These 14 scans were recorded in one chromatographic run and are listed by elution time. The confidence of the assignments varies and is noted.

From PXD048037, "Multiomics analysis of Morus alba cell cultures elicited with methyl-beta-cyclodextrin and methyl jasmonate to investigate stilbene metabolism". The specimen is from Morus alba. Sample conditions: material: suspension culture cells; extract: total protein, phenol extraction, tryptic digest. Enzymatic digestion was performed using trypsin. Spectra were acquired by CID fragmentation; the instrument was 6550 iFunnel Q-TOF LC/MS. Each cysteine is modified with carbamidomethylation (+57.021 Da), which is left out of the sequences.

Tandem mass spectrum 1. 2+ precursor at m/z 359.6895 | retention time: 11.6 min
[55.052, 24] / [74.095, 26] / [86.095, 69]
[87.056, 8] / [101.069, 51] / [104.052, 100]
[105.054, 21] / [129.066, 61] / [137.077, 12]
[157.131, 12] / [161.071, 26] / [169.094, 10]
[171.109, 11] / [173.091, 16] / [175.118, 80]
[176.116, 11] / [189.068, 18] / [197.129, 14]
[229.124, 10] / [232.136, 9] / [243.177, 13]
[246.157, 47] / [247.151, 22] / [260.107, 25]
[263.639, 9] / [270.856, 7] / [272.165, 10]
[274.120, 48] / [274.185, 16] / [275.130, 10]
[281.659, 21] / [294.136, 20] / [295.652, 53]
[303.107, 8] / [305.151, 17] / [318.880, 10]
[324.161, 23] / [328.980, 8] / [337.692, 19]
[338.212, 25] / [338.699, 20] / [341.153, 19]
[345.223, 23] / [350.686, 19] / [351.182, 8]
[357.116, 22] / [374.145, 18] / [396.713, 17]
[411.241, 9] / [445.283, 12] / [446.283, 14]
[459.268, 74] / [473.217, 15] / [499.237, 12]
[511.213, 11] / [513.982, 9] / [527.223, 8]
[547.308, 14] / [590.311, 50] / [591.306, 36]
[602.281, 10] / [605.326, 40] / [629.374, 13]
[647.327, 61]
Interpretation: AGMNVAR
Probability: 99%
PTMs: none | Calculated monoisotopic mass: 717.3592 Da | Explained intensity: 49% | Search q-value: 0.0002
Assigned peaks: 175.118 y1, 246.157 y2, 345.223 y3, 459.268 y4, 590.311 y5, 295.652 y5 2+, 647.327 y6, 129.066 b2, 260.107 b3, 374.145 b4, 473.217 b5, 357.116 b4-NH3, 527.223 b6-NH3, 101.069 a2, 350.686 prec-H2O 2+, 189.068 internal GM, 87.056 immonium N, 104.052 immonium M, 105.054 immonium M isotope

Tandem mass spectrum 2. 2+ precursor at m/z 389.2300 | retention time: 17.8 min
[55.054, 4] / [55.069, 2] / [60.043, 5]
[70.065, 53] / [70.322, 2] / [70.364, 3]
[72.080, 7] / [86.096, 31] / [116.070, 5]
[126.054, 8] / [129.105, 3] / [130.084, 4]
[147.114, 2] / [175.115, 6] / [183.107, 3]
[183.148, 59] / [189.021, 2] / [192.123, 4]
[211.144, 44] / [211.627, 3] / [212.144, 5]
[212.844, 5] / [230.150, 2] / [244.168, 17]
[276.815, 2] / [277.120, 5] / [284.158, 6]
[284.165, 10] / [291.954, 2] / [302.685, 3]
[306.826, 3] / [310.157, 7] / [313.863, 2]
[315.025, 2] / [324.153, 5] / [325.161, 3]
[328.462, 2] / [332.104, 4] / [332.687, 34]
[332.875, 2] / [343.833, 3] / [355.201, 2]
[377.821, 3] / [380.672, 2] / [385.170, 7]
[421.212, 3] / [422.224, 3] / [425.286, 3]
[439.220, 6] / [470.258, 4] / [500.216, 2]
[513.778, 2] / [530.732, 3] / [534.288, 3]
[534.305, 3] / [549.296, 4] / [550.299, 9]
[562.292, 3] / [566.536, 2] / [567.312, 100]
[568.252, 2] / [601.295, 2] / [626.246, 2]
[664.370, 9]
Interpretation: LPPPEPK
Probability: 90%
PTMs: none | Calculated monoisotopic mass: 776.4432 Da | Explained intensity: 68% | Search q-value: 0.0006
Assigned peaks: 147.114 y1, 244.168 y2, 470.258 y4, 567.312 y5, 284.158 y5 2+, 664.370 y6, 332.687 y6 2+, 211.144 b2, 534.288 b5, 130.084 y1-NH3, 355.201 y3-H2O, 549.296 y5-H2O, 183.148 a2, 324.153 internal PPE, 70.065 immonium P, 86.096 immonium L/I

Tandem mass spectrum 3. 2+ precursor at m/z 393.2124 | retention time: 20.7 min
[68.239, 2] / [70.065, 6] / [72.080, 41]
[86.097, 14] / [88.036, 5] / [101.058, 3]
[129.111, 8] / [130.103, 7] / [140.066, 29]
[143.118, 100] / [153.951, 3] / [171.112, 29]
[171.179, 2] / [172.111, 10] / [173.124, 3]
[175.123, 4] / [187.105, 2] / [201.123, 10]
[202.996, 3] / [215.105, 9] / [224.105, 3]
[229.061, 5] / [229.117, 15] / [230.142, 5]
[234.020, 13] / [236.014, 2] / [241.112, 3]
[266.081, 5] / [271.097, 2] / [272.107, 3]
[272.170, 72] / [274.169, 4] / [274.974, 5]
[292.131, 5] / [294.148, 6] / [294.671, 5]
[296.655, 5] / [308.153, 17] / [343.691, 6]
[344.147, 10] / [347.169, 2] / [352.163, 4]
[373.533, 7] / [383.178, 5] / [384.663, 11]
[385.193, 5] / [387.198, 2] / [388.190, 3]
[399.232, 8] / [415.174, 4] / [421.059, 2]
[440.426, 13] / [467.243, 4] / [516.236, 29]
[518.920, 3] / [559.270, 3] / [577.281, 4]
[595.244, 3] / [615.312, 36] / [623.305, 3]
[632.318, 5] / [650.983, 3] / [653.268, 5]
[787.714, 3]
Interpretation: GIVEDPR
Probability: 80%
Assigned peaks: 272.170 y2, 387.198 y3, 516.236 y4, 615.312 y5, 308.153 y5 2+, 171.112 b2, 143.118 a2, 201.123 internal VE-CO, 229.117 internal VE, 70.065 immonium P, 72.080 immonium V, 86.097 immonium L/I

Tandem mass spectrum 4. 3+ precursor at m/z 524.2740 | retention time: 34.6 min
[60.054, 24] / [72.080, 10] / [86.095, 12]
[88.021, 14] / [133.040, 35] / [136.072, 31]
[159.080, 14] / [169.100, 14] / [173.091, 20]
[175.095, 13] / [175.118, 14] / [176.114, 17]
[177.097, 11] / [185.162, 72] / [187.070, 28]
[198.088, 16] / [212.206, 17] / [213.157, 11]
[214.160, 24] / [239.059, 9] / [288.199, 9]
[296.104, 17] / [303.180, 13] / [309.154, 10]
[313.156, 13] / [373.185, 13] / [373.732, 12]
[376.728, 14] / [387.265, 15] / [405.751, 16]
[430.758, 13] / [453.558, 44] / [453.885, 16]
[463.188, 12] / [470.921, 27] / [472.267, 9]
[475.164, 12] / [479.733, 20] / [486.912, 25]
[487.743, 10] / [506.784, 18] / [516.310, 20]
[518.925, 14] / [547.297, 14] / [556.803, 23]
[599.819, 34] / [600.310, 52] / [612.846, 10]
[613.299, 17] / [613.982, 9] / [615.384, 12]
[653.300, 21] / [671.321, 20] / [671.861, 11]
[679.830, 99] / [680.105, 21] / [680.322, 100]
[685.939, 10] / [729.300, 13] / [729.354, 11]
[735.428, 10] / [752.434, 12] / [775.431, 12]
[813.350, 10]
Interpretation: LVCSGSTNHVEVIR
Probability: 99%
PTMs: only the fixed ones | Calculated monoisotopic mass: 1569.7933 Da | Explained intensity: 31% | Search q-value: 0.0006 | Protein match: peptide-methionine (S)-S-oxide reductase (L484_018939, W9RJD5) | Position in protein: 68-81
Assigned peaks: 175.118 y1, 288.199 y2, 387.265 y3, 516.310 y4, 615.384 y5, 752.434 y6, 376.728 y6 2+, 599.819 y11 2+, 679.830 y12 2+, 729.354 y13 2+, 213.157 b2, 373.185 b3, 735.428 y6-NH3, 547.297 y10-H2O 2+, 671.321 y12-NH3 2+, 185.162 a2, 72.080 immonium V, 86.095 immonium L/I

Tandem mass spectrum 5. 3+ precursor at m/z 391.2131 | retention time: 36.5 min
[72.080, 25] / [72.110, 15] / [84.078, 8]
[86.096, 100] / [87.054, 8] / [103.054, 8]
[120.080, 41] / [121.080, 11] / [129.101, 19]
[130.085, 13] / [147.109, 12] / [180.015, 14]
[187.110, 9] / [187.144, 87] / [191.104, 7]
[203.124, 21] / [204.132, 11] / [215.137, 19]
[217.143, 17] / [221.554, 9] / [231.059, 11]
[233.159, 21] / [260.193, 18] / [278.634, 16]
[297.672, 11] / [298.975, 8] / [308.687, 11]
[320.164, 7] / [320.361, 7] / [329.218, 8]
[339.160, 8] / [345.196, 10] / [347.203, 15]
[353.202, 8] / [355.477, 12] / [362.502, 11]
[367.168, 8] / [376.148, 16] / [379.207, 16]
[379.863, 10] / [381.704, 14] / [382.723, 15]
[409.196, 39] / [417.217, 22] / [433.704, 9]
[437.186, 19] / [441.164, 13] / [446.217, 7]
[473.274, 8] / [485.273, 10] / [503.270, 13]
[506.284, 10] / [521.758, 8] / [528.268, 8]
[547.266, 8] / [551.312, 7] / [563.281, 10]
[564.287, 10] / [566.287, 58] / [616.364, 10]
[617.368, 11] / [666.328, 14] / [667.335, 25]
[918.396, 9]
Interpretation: DRHFLENLK
Probability: 90%
PTMs: none | Calculated monoisotopic mass: 1170.6146 Da | Explained intensity: 27% | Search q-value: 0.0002 | Protein match: arginase (L484_025588, W9RJ66) | Position in protein: 247-255
Assigned peaks: 260.193 y2, 616.364 y5, 308.687 y5 2+, 409.196 b3, 278.634 b4 2+, 129.101 y1-H2O, 130.085 y1-NH3, 485.273 y4-H2O, 86.096 immonium L/I, 87.054 immonium N, 120.080 immonium F

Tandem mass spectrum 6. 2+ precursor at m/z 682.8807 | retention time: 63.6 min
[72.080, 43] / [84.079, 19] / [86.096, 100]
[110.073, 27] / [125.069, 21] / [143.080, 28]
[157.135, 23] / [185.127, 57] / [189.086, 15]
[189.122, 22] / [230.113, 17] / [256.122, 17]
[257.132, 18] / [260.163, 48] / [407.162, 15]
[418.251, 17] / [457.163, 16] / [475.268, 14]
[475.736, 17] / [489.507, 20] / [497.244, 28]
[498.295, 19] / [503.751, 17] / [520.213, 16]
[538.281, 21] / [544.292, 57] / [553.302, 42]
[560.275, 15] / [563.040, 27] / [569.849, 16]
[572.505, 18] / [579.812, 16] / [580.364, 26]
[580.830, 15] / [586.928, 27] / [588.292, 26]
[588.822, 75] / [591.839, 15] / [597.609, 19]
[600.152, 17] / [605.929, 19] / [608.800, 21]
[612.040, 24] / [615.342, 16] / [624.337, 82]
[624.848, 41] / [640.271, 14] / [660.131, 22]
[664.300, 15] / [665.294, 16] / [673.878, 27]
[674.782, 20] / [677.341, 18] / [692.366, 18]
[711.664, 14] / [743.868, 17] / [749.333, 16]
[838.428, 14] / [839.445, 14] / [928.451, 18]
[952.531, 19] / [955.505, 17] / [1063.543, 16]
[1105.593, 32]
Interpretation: LATQILEHAQAAV
Probability: 90%
PTMs: none | Calculated monoisotopic mass: 1363.7460 Da | Explained intensity: 46% | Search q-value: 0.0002 | Protein match: Eukaryotic translation initiation factor 3 subunit E (L484_016559, W9R6I1) | Position in protein: 423-435
Assigned peaks: 189.122 y2, 260.163 y3, 838.428 y8, 185.127 b2, 1105.593 b10, 553.302 b10 2+, 588.822 b11 2+, 624.337 b12 2+, 544.292 b10-H2O 2+, 579.812 b11-H2O 2+, 615.342 b12-H2O 2+, 157.135 a2, 673.878 prec-H2O 2+, 143.080 internal AA, 230.113 internal TQ, 72.080 immonium V, 86.096 immonium L/I, 110.073 immonium H

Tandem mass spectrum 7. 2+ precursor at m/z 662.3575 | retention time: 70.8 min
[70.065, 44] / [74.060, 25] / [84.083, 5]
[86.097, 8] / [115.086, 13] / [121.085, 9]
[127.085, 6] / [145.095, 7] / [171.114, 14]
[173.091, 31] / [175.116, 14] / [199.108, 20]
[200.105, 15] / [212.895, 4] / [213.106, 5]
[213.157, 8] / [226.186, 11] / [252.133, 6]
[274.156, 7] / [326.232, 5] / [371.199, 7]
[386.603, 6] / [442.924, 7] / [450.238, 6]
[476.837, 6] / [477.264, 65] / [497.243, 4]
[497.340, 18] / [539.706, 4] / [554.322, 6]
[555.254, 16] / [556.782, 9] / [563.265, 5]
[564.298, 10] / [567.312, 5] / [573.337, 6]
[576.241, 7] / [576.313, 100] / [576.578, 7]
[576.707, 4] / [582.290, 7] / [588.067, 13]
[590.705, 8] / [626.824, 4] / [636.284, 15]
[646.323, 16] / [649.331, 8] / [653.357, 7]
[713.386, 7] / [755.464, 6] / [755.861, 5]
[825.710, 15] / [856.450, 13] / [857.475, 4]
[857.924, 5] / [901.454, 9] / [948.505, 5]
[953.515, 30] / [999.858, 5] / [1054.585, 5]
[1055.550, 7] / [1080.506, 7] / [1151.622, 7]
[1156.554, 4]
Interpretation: TAPTPPIGLWDR
Probability: 90%
PTMs: none | Calculated monoisotopic mass: 1322.6983 Da | Explained intensity: 54% | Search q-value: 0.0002 | Protein match: SHSP domain-containing protein (L484_027612, W9RCI5) | Position in protein: 72-83
Assigned peaks: 175.116 y1, 646.323 y5, 953.515 y8, 477.264 y8 2+, 1054.585 y9, 1151.622 y10, 576.313 y10 2+, 173.091 b2, 371.199 b4, 567.312 y10-H2O 2+, 252.133 b3-H2O, 450.238 b5-H2O, 74.060 a1, 145.095 a2, 653.357 prec-H2O 2+, 171.114 internal IG, 199.108 internal PT, 70.065 immonium P, 86.097 immonium L/I

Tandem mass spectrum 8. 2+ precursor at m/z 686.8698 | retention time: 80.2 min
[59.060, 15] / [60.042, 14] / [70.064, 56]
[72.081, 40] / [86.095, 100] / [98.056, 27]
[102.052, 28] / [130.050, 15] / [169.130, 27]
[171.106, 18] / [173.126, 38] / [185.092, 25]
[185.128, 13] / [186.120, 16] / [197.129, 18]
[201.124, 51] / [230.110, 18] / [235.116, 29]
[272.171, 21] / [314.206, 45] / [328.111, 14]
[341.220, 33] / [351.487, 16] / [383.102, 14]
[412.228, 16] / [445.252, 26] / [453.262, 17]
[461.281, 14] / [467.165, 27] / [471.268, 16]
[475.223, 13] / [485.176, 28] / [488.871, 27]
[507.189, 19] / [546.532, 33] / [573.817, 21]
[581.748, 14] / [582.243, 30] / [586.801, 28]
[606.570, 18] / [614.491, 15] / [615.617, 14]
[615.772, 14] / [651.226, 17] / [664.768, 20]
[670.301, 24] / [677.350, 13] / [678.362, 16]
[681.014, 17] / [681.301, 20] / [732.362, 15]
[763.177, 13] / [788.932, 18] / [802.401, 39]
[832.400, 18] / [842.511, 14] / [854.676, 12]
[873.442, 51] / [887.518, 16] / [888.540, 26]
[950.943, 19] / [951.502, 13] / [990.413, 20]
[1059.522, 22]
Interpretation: SILWAANFEPPK
Probability: 90%
PTMs: none | Calculated monoisotopic mass: 1371.7187 Da | Explained intensity: 32% | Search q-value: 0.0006 | Protein match: Putative oxidoreductase (L484_016460, W9QXT2) | Position in protein: 195-206
Assigned peaks: 341.220 y3, 802.401 y7, 873.442 y8, 1059.522 y9, 586.801 y10 2+, 201.124 b2, 314.206 b3, 173.126 a2, 678.362 prec-NH3 2+, 70.064 immonium P, 86.095 immonium L/I

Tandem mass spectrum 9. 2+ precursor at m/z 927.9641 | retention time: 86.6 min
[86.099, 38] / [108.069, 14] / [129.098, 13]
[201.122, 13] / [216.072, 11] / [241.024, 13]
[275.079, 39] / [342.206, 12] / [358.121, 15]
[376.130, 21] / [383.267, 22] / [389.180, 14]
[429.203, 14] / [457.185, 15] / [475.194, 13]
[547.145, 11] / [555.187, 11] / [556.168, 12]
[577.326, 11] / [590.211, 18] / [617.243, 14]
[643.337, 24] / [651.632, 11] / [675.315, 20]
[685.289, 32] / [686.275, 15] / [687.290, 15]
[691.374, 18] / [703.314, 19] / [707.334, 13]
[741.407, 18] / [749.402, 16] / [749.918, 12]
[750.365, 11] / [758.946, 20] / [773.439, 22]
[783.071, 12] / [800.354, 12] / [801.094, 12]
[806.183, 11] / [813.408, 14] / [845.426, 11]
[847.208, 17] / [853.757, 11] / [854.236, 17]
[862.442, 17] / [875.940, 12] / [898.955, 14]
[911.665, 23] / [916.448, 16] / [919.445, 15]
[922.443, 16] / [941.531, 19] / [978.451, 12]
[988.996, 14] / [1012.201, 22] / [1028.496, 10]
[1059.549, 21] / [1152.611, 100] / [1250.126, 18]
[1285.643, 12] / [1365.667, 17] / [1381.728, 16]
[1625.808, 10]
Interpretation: NCTVDLPGGPLQIEWR
Probability: 90%
PTMs: only the fixed ones | Calculated monoisotopic mass: 1853.9094 Da | Explained intensity: 37% | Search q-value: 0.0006 | Protein match: diaminopimelate epimerase (L484_008907, W9REY5) | Position in protein: 322-337
Assigned peaks: 941.531 y7, 1152.611 y10, 275.079 b2, 376.130 b3, 475.194 b4, 703.314 b6, 800.354 b7, 1365.667 b13, 862.442 y15-NH3 2+, 358.121 b3-H2O, 457.185 b4-H2O, 685.289 b6-H2O, 686.275 b6-NH3, 675.315 a6, 919.445 prec-NH3 2+, 86.099 immonium L/I

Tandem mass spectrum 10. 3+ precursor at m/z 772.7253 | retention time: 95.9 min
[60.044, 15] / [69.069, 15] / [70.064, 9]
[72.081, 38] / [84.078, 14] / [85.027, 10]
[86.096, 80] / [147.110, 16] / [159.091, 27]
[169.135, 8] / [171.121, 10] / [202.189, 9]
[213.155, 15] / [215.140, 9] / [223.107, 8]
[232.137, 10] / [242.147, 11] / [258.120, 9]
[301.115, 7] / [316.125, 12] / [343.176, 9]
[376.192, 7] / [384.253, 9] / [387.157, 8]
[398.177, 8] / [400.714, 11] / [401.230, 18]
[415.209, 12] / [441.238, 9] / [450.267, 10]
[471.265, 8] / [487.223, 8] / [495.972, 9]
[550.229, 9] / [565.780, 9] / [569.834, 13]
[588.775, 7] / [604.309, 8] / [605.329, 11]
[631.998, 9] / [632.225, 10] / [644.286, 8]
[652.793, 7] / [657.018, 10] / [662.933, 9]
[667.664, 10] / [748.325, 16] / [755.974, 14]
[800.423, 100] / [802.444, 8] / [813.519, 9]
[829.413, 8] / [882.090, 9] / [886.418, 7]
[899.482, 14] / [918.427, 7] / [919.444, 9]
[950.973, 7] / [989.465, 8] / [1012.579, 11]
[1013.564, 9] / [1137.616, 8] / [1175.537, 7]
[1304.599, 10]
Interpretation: GIAAQDSGAFAWEIVPVEVSGGR
Probability: 99%
PTMs: none | Calculated monoisotopic mass: 2315.1546 Da | Explained intensity: 48% | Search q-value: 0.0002
Assigned peaks: 232.137 y2, 376.192 y4, 604.309 y6, 800.423 y8, 400.714 y8 2+, 899.482 y9, 1012.579 y10, 242.147 b3, 441.238 b5, 918.427 b10, 989.465 b11, 1175.537 b12, 1304.599 b13, 258.120 internal AW, 316.125 internal WE, 60.044 immonium S, 70.064 immonium P, 72.081 immonium V, 86.096 immonium L/I, 159.091 immonium W

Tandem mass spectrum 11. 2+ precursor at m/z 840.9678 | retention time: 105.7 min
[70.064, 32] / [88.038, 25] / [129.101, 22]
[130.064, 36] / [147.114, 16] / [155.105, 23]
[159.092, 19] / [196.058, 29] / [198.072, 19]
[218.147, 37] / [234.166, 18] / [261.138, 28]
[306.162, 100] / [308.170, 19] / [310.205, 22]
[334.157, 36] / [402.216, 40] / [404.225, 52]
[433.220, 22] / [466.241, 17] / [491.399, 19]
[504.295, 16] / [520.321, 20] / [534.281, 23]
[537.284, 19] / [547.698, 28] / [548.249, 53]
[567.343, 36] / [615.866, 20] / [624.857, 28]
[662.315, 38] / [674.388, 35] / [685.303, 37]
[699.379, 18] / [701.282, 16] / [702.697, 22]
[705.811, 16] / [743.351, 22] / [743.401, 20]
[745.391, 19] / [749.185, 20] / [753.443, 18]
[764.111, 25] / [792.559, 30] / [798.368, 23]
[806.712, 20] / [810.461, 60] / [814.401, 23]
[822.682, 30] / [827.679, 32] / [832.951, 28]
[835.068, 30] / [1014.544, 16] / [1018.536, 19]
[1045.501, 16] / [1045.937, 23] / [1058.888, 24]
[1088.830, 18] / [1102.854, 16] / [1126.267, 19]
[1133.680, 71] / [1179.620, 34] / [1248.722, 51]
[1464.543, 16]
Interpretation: WFVDPIIGHLVWAK
Probability: 99%
PTMs: none | Calculated monoisotopic mass: 1679.9188 Da | Explained intensity: 41% | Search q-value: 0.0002
Assigned peaks: 147.114 y1, 218.147 y2, 404.225 y3, 753.443 y6, 810.461 y7, 1133.680 y10, 567.343 y10 2+, 1248.722 y11, 624.857 y11 2+, 674.388 y12 2+, 334.157 b2, 433.220 b3, 548.249 b4, 129.101 y1-H2O, 306.162 a2, 308.170 internal IGH, 70.064 immonium P, 88.038 immonium D, 159.092 immonium W

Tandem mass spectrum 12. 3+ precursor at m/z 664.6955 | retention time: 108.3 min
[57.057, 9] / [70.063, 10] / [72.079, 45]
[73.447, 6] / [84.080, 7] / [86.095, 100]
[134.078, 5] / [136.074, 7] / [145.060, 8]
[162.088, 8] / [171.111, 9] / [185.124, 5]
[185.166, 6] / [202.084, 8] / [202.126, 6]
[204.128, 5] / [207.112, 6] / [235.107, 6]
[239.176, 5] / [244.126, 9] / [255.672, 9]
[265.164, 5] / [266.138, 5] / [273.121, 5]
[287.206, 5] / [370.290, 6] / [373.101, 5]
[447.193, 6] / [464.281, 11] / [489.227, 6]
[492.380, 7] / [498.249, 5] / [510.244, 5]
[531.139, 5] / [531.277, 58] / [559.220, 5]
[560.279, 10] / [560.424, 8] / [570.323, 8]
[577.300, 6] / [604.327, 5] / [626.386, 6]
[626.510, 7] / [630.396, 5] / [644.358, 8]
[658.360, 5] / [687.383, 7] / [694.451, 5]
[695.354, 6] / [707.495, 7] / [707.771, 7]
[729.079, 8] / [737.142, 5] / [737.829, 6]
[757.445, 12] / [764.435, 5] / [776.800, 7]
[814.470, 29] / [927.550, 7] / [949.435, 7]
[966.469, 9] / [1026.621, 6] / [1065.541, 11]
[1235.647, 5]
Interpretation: ANNFLYVSGVLGLIPETGK
Probability: 90%
PTMs: none | Calculated monoisotopic mass: 1991.0728 Da | Explained intensity: 59% | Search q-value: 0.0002 | Protein match: Uncharacterized protein (L484_017847, W9R0G1) | Position in protein: 85-103
Assigned peaks: 531.277 y5, 266.138 y5 2+, 644.358 y6, 757.445 y7, 814.470 y8, 927.550 y9, 464.281 y9 2+, 1026.621 y10, 447.193 b4, 560.279 b5, 966.469 b9, 1065.541 b10, 1235.647 b12, 764.435 y15-H2O 2+, 949.435 b9-NH3, 145.060 internal SG, 171.111 internal LG, 70.063 immonium P, 72.079 immonium V, 84.080 immonium K-NH3, 86.095 immonium L/I, 136.074 immonium Y

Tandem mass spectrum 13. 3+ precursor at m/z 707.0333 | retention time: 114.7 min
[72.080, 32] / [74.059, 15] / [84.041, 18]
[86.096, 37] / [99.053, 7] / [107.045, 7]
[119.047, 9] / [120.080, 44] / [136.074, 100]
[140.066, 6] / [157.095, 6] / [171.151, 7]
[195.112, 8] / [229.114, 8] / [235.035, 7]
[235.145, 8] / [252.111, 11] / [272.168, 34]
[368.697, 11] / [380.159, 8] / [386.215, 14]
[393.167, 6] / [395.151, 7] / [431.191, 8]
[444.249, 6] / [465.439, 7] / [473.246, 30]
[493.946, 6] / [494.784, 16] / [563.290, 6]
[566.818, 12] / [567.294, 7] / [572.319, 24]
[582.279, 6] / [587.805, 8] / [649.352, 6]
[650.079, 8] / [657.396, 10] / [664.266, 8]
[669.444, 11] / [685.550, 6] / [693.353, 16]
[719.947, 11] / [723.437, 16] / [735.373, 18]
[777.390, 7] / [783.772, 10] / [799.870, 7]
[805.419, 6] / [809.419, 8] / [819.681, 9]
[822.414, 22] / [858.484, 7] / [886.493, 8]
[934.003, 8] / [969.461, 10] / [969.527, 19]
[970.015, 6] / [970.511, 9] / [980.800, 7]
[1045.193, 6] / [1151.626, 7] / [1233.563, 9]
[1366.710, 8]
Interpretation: TPILANIYTYFSYVSNPR
Probability: 99%
PTMs: none | Calculated monoisotopic mass: 2118.0786 Da | Explained intensity: 53% | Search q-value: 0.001 | Protein match: glucan endo-1,3-beta-D-glucosidase (V5XWU1) | Position in protein: 194-211
Assigned peaks: 272.168 y2, 386.215 y3, 473.246 y4, 572.319 y5, 735.373 y6, 822.414 y7, 969.461 y8, 723.437 b7, 886.493 b8, 969.527 b9-H2O, 970.511 b9-NH3, 1366.710 b12-H2O, 74.059 a1, 72.080 immonium V, 86.096 immonium L/I, 120.080 immonium F, 136.074 immonium Y

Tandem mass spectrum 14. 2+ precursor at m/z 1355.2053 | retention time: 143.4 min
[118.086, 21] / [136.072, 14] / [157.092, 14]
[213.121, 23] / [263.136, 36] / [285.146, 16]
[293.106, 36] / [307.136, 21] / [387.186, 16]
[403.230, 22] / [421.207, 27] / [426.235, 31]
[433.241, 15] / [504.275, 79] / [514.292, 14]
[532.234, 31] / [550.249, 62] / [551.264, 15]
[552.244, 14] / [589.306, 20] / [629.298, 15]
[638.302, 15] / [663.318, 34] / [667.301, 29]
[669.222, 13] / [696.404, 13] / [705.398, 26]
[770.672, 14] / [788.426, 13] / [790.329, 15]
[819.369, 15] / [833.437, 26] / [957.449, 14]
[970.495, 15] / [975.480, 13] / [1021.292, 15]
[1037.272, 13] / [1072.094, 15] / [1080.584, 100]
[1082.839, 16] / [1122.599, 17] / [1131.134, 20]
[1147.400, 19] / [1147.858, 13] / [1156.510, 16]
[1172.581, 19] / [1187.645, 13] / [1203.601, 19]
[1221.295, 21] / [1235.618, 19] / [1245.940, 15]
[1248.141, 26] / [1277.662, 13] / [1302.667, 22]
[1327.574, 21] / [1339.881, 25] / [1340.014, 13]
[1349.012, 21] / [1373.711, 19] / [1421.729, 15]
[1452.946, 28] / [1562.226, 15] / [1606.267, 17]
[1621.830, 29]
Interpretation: GVYETPGGTILFTAVQELESLTLDR
Probability: 90%
PTMs: none | Calculated monoisotopic mass: 2708.3909 Da | Explained intensity: 39% | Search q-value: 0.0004 | Protein match: argininosuccinate synthase (L484_002180, W9S1K2) | Position in protein: 282-306
Assigned peaks: 403.230 y3, 504.275 y4, 833.437 y7, 1203.601 y10, 1302.667 y11, 1373.711 y12, 1621.830 y14, 1080.584 y20 2+, 550.249 b5, 975.480 b10, 1235.618 b12, 1122.599 y21-NH3 2+, 532.234 b5-H2O, 629.298 b6-H2O, 957.449 b10-H2O, 426.235 internal PGGTI, 433.241 internal LFTA, 136.072 immonium Y